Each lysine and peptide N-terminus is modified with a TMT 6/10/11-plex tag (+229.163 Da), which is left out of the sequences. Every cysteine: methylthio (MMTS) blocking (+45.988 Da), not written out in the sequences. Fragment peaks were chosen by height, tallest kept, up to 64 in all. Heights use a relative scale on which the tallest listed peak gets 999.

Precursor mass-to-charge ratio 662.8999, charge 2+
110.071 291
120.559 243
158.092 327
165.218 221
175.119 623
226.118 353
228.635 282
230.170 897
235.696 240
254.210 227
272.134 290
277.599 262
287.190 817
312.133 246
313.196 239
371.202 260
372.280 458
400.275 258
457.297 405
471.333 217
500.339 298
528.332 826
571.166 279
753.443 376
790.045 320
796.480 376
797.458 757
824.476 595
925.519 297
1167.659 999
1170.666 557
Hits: {"GLGAPAGALVGGR": "99%"}
PTMs: only the fixed ones | Molecular formula: C55[13C]4H102N17[15N]O16 | Monoisotopic mass: 1323.7826 Da | Error: +2.0 ppm | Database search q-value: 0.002 | Organism: Oryctolagus cuniculus | Residues whose order the peaks leave open: P5-G7, L9-G12
Fragment assignments: 230.170 cleaved tag; 528.332 b4; 287.190 b1; 797.458 y9; 175.119 y1; 824.476 b8; 372.280 a2; 457.297 b3; 753.443 b7; 796.480 a8; 226.118 int GAP; 158.092 y1-NH3; 500.339 a4; 925.519 y11; 272.134 y3-NH3; 371.202 y4-NH3; 400.275 b2

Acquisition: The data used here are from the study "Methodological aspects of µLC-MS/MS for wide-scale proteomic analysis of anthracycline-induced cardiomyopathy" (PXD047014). The sample comes from Oryctolagus cuniculus. Experimental condition: strain: New Zealand White; material: left ventricular myocardium; tmt channels: daunorubicin-treated and saline control, 3 animals each. Digestion protease: trypsin. Recorded with HCD fragmentation (instrument: Q Exactive).